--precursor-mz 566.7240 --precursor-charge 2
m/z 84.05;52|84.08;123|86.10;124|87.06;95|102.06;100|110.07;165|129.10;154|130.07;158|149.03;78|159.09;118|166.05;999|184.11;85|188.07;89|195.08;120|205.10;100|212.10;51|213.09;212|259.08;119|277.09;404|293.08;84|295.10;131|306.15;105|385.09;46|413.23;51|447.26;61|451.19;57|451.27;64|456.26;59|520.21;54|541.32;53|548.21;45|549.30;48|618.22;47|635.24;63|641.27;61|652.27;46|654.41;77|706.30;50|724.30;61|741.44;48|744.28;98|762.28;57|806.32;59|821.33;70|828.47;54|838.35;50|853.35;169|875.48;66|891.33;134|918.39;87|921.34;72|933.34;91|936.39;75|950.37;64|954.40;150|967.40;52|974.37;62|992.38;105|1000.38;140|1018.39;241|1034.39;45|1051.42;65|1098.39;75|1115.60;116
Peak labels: y1 +M[+15.9949] = 166.05, y2 +E = 295.10, y6 = 806.32, y7 +D = 921.34, y8 +P = 1018.39, b2 +NP = 212.10, b6 = 652.27, b7 +W = 838.35, b8 +E = 967.40, y2-H2O = 277.09, y5-CH4SO = 641.27, y8-CH4SO = 954.40, y8-H2O = 1000.38, b2-NH3 = 195.08, b5-NH3 = 548.21, b6-NH3 = 635.24, b7-NH3 = 821.33, b8-NH3 = 950.37, a1 = 87.06, a2 = 184.11, internal PD = 213.09, internal PDTH = 451.19, immonium E-H2O = 84.05, immonium E = 102.06, immonium H = 110.07, immonium W = 159.09
Candidates:
1) NPDTHSWEM[+15.9949]: 99%
Mods: oxidation on M9 | Precursor mass error: +3.8 ppm | Explained intensity: 54% | Cleavages seen: 6 of 8 | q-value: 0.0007 | Neutral mass: 1131.433 Da | Stretches of unproven order: T4-S6

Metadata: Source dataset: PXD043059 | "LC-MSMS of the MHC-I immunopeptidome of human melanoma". Material from Homo sapiens was analysed. Sample details: extract: MHC class I immunoprecipitated peptides. Sample preparation did not include digestion with a protease. Instrument = orbitrap.